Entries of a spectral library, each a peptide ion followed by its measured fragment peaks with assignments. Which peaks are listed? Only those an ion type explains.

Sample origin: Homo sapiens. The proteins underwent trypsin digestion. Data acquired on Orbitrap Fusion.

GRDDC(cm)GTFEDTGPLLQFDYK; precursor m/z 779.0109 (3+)
120.081 930 immonium F
129.102 279 y1-H2O
130.086 160 y1-NH3
136.076 204 immonium Y
147.113 235 y1
155.082 175 internal-GP
183.149 266 internal-PL-CO
199.072 119 internal-DT-H2O
211.145 214 internal-PL
217.084 117 internal-DT
268.167 128 internal-GPL
277.119 210 internal-FE
310.177 590 y2
392.149 132 internal-FED
425.208 262 y3
444.188 153 b4
446.674 125 b8-H2O^2+
512.282 560 y8^2+
572.276 469 y4
662.228 201 b6
682.322 193 y5-H2O
683.313 258 y5-NH3
700.334 601 y5
714.388 240 internal-PLLQFD
745.262 395 b7-H2O
763.274 724 b7
813.420 818 y6
882.347 183 a8
910.343 562 b8
926.500 228 y7
1023.558 999 y8
1039.389 443 b9
1080.581 553 y9
1154.413 414 b10
1181.629 148 y10
1312.492 284 b12
Reliability: 99%